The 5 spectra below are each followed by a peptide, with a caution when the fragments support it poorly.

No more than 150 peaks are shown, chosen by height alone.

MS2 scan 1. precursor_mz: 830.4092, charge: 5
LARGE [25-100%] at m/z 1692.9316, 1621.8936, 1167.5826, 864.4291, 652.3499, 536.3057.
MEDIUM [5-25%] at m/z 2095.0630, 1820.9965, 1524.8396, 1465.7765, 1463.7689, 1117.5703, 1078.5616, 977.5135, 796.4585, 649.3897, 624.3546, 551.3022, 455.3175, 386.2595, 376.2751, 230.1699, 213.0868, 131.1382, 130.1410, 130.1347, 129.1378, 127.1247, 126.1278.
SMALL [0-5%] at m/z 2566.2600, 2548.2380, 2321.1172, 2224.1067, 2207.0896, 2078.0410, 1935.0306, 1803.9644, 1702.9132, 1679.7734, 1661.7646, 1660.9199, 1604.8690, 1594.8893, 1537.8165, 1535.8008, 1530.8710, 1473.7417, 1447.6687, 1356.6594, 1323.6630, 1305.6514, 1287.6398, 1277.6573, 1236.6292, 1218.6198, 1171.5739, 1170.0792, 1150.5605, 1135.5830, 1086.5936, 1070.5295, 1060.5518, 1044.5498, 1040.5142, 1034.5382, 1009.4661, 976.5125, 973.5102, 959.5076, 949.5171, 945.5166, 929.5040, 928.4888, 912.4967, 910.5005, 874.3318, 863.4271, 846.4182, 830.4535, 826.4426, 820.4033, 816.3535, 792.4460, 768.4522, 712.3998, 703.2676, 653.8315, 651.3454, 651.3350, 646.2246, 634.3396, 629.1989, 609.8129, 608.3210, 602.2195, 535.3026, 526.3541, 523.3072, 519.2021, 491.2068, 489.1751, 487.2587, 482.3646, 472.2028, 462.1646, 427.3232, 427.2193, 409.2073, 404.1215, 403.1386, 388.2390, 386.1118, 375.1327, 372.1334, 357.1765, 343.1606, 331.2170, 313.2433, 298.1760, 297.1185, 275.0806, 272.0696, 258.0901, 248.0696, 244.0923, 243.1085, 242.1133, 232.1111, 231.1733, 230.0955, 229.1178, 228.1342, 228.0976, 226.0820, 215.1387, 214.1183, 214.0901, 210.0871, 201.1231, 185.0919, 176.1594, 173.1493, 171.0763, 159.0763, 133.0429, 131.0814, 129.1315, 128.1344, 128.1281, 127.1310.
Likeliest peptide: [TMT6plex]-TGYTPDITGTSC[Carbamidomethyl]VDLNEC[Carbamidomethyl]NQAPK[TMT6plex]PC[Carbamidomethyl]NFIC[Carbamidomethyl]K[TMT6plex]
Match confidence: 99%
Mods: a TMT 6/10/11-plex tag on the N-terminus, carbamidomethylation on C12, carbamidomethylation on C18, a TMT 6/10/11-plex tag on K23, carbamidomethylation on C25, carbamidomethylation on C29 and a TMT 6/10/11-plex tag on K30 | Monoisotopic mass: 4147.0091 Da | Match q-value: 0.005 | From protein: Fibrillin-1 (FBN1, P35555)
Explained peaks:
tag reporter 126.1278
tag reporter 127.1247
tag reporter 127.1310
tag reporter 128.1281
tag reporter 128.1344
tag reporter 129.1315
tag reporter 129.1378
tag reporter 130.1347
tag reporter 130.1410
internal TG-CO 131.0814
tag reporter 131.1382
imm C(cam) 133.0429
internal TG 159.0763
internal PD-CO 185.0919
internal DI-CO 201.1231
internal PD 213.0868
internal PD M+1 214.0901
internal IT 215.1387
internal NE-H2O 226.0820
internal LN 228.1342
internal DI 229.1178
internal PC[Carbamidomethyl]-CO 230.0955
whole tag 230.1699
whole tag M+1 231.1733
internal NQ 243.1085
internal NE 244.0923
internal SC[Carbamidomethyl] 248.0696
internal PC[Carbamidomethyl] 258.0901
internal C[Carbamidomethyl]N 275.0806
b1 331.2170
internal DLN 343.1606
internal LNE 357.1765
internal PC[Carbamidomethyl]N 372.1334
internal C[Carbamidomethyl]VD 375.1327
y1 376.2751
internal NEC[Carbamidomethyl]-H2O 386.1118
b2 388.2390
internal C[Carbamidomethyl]NQ 403.1386
internal NEC[Carbamidomethyl] 404.1215
internal TPDI 427.2193
internal PK[TMT6plex]-CO 427.3232
internal PK[TMT6plex] 455.3175
internal SC[Carbamidomethyl]VD 462.1646
internal DLNE 472.2028
internal PC[Carbamidomethyl]NF 519.2021
a3 523.3072
internal APK[TMT6plex] 526.3541
y2 536.3057
b3 551.3022
a4 624.3546
b4-H2O 634.3396
y3 649.3897
b4 652.3499
internal PK[TMT6plex]PC[Carbamidomethyl] 712.3998
y4 796.4585
internal PK[TMT6plex]PC[Carbamidomethyl]N 826.4426
b6-H2O 846.4182
b6 864.4291
y5 910.5005
a7 949.5171
b7-H2O 959.5076
internal PK[TMT6plex]PC[Carbamidomethyl]NF 973.5102
b7 977.5135
b8-H2O 1060.5518
y6 1070.5295
b8 1078.5616
b9-H2O 1117.5703
b9 1135.5830
y7-NH3 1150.5605
y7 1167.5826
b10-H2O 1218.6198
b10 1236.6292
b11-H2O 1305.6514
b11 1323.6630
y8 1524.8396
y9-NH3 1604.8690
y9 1621.8936
b14-H2O 1679.7734
y10 1692.9316
y11-NH3 1803.9644
y11 1820.9965
y12 1935.0306
y13-NH3 2078.0410
y13 2095.0630
y14-NH3 2207.0896
y14 2224.1067
y15-NH3 2321.1172
y17-H2O 2548.2380
y17 2566.2600

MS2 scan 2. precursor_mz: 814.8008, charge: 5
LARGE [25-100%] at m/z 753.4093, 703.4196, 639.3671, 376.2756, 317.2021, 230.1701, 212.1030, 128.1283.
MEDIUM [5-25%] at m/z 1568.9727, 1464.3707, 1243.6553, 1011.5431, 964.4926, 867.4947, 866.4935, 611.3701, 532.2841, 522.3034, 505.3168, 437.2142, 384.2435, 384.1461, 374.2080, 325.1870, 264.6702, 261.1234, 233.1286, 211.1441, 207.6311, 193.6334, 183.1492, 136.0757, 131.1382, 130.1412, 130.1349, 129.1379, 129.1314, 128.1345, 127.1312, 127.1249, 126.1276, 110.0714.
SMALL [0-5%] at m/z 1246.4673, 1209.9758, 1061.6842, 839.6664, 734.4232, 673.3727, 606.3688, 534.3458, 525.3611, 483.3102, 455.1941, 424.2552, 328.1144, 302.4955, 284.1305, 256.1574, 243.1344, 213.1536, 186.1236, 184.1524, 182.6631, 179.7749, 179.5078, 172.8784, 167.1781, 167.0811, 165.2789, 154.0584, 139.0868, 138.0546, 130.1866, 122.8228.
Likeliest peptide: [TMT6plex]-SPPQNIPNPYLEDTVPINVC[Carbamidomethyl]GGHSQQQS[Phospho]PTEK[TMT6plex]
Match confidence: 80%
Other contenders: [TMT6plex]-SPPQNIPNPYLEDTVPINVC[Carbamidomethyl]GGHS[Phospho]QQQSPTEK[TMT6plex] (5%)
From protein: Junctional cadherin 5-associated protein (JCAD, Q9P266)
Explained peaks, assuming the first:
imm H 110.0714
tag reporter 126.1276
tag reporter 127.1249
tag reporter 127.1312
tag reporter 128.1283
tag reporter 128.1345
tag reporter 129.1314
tag reporter 129.1379
tag reporter 130.1349
tag reporter 130.1412
tag reporter 131.1382
imm Y 136.0757
internal IP-CO 183.1492
internal IP-CO M+1 184.1524
internal IP 211.1441
internal PN 212.1030
whole tag 230.1701
internal PY-CO 233.1286
internal LE 243.1344
internal PY 261.1234
b1 317.2021
internal NIP 325.1870
internal PYL 374.2080
y1 376.2756
internal VPIN 424.2552
internal PPQN 437.2142
a3 483.3102
y2 505.3168
y3 606.3688
a4 611.3701
b4 639.3671
y4 703.4196
b5 753.4093
b6 866.4935
b6 M+1 867.4947
y9-H3PO4 1243.6553

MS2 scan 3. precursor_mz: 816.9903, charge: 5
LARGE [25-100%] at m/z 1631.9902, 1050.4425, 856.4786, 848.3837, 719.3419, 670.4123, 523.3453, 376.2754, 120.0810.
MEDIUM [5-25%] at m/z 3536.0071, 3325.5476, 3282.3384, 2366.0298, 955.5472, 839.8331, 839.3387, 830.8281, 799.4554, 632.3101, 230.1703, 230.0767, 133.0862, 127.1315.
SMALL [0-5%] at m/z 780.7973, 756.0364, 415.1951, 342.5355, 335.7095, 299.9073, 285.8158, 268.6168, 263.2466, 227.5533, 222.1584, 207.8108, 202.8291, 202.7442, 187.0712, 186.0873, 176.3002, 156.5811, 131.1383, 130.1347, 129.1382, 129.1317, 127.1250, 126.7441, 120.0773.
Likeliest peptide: [TMT6plex]-TDADSESDNSDNNTIFVQGLGEGVSTDQVGEFFK[TMT6plex]
Match confidence: 90%
Mods: a TMT 6/10/11-plex tag on the N-terminus and a TMT 6/10/11-plex tag on K34 | Monoisotopic mass: 4079.9126 Da | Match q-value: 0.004 | From protein: TATA-binding protein-associated factor 2N (TAF15, Q92804)
Explained peaks:
imm F 120.0810
tag reporter 127.1250
tag reporter 127.1315
tag reporter 129.1317
tag reporter 129.1382
tag reporter 130.1347
tag reporter 131.1383
internal QG 186.0873
internal DA 187.0712
internal DN 230.0767
whole tag 230.1703
y3++ 335.7095
y1 376.2754
y2 523.3453
b4 632.3101
y3 670.4123
b5 719.3419
y4 799.4554
b6 848.3837
y5 856.4786
y6 955.5472
b8 1050.4425

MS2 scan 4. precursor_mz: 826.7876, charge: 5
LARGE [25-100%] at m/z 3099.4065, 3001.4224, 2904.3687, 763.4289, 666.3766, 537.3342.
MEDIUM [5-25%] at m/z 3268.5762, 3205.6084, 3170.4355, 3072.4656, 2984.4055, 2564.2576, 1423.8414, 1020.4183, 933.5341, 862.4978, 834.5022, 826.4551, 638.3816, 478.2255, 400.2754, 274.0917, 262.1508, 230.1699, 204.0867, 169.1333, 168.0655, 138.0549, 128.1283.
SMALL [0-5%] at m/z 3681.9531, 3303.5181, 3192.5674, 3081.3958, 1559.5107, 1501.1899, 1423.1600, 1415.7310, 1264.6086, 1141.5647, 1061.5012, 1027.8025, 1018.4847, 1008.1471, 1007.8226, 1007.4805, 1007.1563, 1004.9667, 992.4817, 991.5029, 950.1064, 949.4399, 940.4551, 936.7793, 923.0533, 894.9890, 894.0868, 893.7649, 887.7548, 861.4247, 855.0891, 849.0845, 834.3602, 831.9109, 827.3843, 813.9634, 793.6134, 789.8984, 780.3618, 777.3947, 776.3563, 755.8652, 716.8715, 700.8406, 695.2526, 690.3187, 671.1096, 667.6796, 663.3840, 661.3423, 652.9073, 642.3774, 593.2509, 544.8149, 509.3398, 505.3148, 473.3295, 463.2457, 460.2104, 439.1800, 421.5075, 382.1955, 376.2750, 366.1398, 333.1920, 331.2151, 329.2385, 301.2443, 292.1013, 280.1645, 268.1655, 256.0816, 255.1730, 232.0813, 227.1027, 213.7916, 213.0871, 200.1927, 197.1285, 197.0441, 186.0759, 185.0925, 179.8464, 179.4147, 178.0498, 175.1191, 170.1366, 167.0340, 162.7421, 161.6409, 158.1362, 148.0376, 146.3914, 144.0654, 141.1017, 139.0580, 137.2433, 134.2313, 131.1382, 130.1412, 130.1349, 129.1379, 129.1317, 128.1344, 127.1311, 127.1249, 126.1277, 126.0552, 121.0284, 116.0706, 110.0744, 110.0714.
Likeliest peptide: [TMT6plex]-VAHEPVAPPEDK[TMT6plex]ES[Phospho]ESEAK[TMT6plex]VDGETAS[Phospho]DSESR
Match confidence: 35%
Other contenders: [TMT6plex]-VAHEPVAPPEDK[TMT6plex]ESES[Phospho]EAK[TMT6plex]VDGETAS[Phospho]DSESR (30%); [TMT6plex]-VAHEPVAPPEDK[TMT6plex]ES[Phospho]ESEAK[TMT6plex]VDGET[Phospho]ASDSESR (15%); [TMT6plex]-VAHEPVAPPEDK[TMT6plex]ESES[Phospho]EAK[TMT6plex]VDGET[Phospho]ASDSESR (10%)
From protein: Phosphatidate cytidylyltransferase 2 (CDS2, O95674)
Explained peaks, assuming the first:
imm H 110.0714
tag reporter 126.1277
tag reporter 127.1249
tag reporter 127.1311
tag reporter 128.1283
tag reporter 128.1344
tag reporter 129.1317
tag reporter 129.1379
tag reporter 130.1349
tag reporter 130.1412
tag reporter 131.1382
y1 175.1191
whole tag 230.1699
y2 262.1508
internal PVA 268.1655
a1 301.2443
b1 329.2385
b2 400.2754
internal PPED 439.1800
y4-H2O 460.2104
y4 478.2255
a3 509.3398
b3 537.3342
y5 593.2509
a4 638.3816
b4 666.3766
b5 763.4289
y14-H3PO4++ 831.9109
y8-H3PO4 834.3602
a6 834.5022
b6 862.4978
b7 933.5341
y10-H3PO4 1020.4183
y24-H3PO4 3099.4065
y25-H3PO4 3170.4355

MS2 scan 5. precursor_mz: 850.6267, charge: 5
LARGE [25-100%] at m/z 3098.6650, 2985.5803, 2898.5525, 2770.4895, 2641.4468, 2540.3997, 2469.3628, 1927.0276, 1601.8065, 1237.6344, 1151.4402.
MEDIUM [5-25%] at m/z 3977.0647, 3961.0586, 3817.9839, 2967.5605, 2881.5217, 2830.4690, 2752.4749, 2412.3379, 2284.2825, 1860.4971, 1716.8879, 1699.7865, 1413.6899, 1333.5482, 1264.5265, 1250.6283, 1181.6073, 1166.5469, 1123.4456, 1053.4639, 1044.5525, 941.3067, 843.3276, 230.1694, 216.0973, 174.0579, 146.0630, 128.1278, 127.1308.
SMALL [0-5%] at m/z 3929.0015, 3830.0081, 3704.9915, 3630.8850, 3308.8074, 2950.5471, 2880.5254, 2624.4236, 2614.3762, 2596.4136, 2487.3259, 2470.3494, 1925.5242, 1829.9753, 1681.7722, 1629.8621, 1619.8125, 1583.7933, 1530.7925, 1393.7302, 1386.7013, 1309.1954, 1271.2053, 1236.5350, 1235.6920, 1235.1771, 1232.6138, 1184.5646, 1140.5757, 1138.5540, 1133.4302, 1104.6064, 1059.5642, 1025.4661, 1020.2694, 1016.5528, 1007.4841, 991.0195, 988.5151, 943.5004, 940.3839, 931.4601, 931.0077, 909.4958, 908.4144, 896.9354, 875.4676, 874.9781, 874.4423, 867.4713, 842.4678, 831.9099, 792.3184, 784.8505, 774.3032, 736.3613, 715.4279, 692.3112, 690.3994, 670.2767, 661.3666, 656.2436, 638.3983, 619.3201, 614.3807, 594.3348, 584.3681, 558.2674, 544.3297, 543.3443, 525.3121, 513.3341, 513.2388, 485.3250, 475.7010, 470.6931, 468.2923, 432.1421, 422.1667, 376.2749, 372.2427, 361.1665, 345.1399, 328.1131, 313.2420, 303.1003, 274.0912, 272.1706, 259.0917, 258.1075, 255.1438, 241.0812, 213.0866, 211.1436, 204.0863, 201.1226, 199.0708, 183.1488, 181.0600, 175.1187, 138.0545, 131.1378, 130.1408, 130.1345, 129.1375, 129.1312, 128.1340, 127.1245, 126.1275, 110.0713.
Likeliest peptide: [Acetyl]-MEEGERS[Phospho]PLLSQETAGQK[TMT6plex]PLSVHRPPTSGC[Carbamidomethyl]LGPVPR
Match confidence: 99%
Mods: acetylation on the N-terminus, phosphorylation on S7, a TMT 6/10/11-plex tag on K18 and carbamidomethylation on C30 | Monoisotopic mass: 4248.1024 Da | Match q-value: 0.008 | From protein: Tetraspanin-10 (TSPAN10, Q9H1Z9)
Explained peaks:
imm H 110.0713
tag reporter 126.1275
tag reporter 127.1245
tag reporter 127.1308
tag reporter 128.1278
tag reporter 128.1340
tag reporter 129.1312
tag reporter 129.1375
tag reporter 130.1345
tag reporter 130.1408
tag reporter 131.1378
a1 146.0630
b1 174.0579
y1 175.1187
internal PL-CO 183.1488
internal LS 201.1226
internal PL 211.1436
internal SQ 216.0973
whole tag 230.1694
internal EE-H2O 241.0812
y2-NH3 255.1438
internal QE 258.1075
internal EE 259.0917
y2 272.1706
b2 303.1003
internal SQE 345.1399
b7-H3PO4++ 422.1667
b3 432.1421
y4 468.2923
b8-H3PO4++ 470.6931
y5 525.3121
internal GQK[TMT6plex] 543.3443
internal AGQK[TMT6plex] 614.3807
y12++ 619.3201
y6 638.3983
internal PLSVHR 690.3994
b6 774.3032
b7-H3PO4 843.3276
b8-H3PO4 940.3839
b7 941.3067
b9-H3PO4 1053.4639
a9 1123.4456
b9-H2O 1133.4302
y11 1140.5757
b9 1151.4402
b10-H3PO4 1166.5469
y21++ 1235.1771
a10 1236.5350
y12 1237.6344
b10 1264.5265
b11-H2O 1333.5482
y13 1393.7302
y14 1530.7925
y15 1629.8621
y16 1716.8879
y17 1829.9753
y33-H3PO4++ 1860.4971
y18 1927.0276
y19 2284.2825
y20 2412.3379
y21 2469.3628
y21 M+1 2470.3494
y22 2540.3997
y23-NH3 2624.4236
y23 2641.4468
y24-H2O 2752.4749
y24 2770.4895
y25-H2O 2880.5254
y25-NH3 2881.5217
y25 2898.5525
y26-H2O 2967.5605
y26 2985.5803
y27 3098.6650
y29 3308.8074
y33 3817.9839
y34-H2O 3929.0015

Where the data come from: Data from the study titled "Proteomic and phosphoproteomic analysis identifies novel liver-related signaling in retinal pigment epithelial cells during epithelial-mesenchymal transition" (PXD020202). Sampled organism(s): Homo sapiens. The sample was digested using trypsin. Acquisition instrument: Q Exactive. These are deconvoluted peaks, so an ion of higher charge, the precursor included, can appear at its 1+ m/z.